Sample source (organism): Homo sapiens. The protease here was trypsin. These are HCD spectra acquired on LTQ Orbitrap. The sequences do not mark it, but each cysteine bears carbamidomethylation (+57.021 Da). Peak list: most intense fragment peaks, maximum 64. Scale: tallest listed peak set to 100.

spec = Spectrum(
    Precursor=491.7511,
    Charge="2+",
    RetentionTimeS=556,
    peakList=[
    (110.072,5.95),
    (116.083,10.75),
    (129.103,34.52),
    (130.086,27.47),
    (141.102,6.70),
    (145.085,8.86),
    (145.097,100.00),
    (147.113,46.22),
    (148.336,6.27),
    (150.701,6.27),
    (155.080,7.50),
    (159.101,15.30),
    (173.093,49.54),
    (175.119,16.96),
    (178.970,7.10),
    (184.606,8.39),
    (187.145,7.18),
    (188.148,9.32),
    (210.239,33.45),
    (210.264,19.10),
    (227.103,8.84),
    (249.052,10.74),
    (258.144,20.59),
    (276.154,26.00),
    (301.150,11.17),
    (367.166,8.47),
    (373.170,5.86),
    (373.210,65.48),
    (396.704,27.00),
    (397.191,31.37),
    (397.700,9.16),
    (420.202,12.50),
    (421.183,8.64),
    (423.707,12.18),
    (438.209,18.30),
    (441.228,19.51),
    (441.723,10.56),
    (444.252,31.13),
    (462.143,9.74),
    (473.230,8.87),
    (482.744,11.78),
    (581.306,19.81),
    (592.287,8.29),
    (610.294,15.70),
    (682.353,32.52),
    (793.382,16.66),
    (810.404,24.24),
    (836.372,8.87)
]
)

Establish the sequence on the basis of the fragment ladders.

In neutral form, the 2+ precursor at m/z 491.7511 has a mass of 981.488 Da.

Stepping through the y ions from the C-terminus, beginning from water plus a proton (19.018):
y1 147.113: +128.095 = K
y2 276.154: +129.041 = E
y3 373.210: +97.056 = P
y4 444.252: +71.042 = A
y5 581.306: +137.054 = H
y6 682.353: +101.047 = T
y7 810.404: +128.051 = Q
Delta (MH+ - last y): 172.09 = perhaps A + T (order unknown)

Take a proton (1.007) as the start and read the b series from the N-terminus:
b2 173.093: +172.086 = perhaps A + T (order unknown)
b3 301.150: +128.057 = Q
b? 610.294: +309.144 = a stretch of undetermined residues
The last b ion falls 354.19 short of MH+ minus water, which corresponds to a stretch of undetermined residues

Partial sequence: <172.086>QTHAPEK.

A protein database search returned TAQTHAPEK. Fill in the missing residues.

TA weighs 172.085, for the gap of 172.086.
Its calculated mass is 981.488 Da, and the precursor gives 981.488.

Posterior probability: 99%
Annotated peaks:
y1	147.11
y2	276.15
y3	373.21
y4	444.25
y5	581.31
y6	682.35
y7	810.40
y8^2	441.23
b2	173.09
b3	301.15
b6	610.29
y1-H2O	129.10
y1-NH3	130.09
y2-H2O	258.14
y7-NH3	793.38
y7-H2O^2	396.70
y7-NH3^2	397.19
b2-H2O	155.08
b6-H2O	592.29
a2	145.10
precursor-H2O^2	482.74
internal PE	227.10
internal AQTH	438.21
imm H	110.07